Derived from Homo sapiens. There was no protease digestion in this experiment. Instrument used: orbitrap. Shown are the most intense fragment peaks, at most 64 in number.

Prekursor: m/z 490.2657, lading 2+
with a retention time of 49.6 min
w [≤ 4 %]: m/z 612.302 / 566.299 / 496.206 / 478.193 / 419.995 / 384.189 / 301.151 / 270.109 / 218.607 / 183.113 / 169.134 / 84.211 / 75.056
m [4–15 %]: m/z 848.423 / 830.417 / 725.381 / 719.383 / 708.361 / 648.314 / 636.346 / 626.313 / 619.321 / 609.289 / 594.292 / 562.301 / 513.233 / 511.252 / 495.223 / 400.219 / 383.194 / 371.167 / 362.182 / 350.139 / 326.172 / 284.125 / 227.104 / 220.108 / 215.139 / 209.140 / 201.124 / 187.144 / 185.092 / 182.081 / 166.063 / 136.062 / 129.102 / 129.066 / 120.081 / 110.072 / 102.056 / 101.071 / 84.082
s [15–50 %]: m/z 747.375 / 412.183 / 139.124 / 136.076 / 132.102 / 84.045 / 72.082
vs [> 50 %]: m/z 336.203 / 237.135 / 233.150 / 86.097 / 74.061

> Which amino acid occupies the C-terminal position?
Leucine or isoleucine, written L/I.

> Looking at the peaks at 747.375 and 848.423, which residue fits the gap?
That is a gap of 101.048, so it matches threonine (T) (residue mass 101.048).

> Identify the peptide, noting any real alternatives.
VHVPEGQTI, probability 99%

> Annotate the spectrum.
336.203 b_3, 237.135 b_2, 86.097 imm L/I, 233.150 y_2, 74.061 imm T, 132.102 y_1, 747.375 b_7, 412.183 PEGQ internal, 84.045 imm E-H2O, 72.082 imm V, 626.313 y_6-H2O, 209.140 a_2, 619.321 b_6, 562.301 b_5, 215.139 y_2-H2O, 101.071 imm Q, 725.381 y_7-H2O, 227.104 PE internal, 383.194 VPEG internal, 110.072 imm H, 719.383 a_7, 400.219 y_4-H2O, 326.172 VPE internal, 848.423 b_8, 830.417 b_8-H2O, 102.056 imm E, 513.233 PEGQT internal, 284.125 PEG internal

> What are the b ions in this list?
b2, b3, b5, b6, b7 and b8.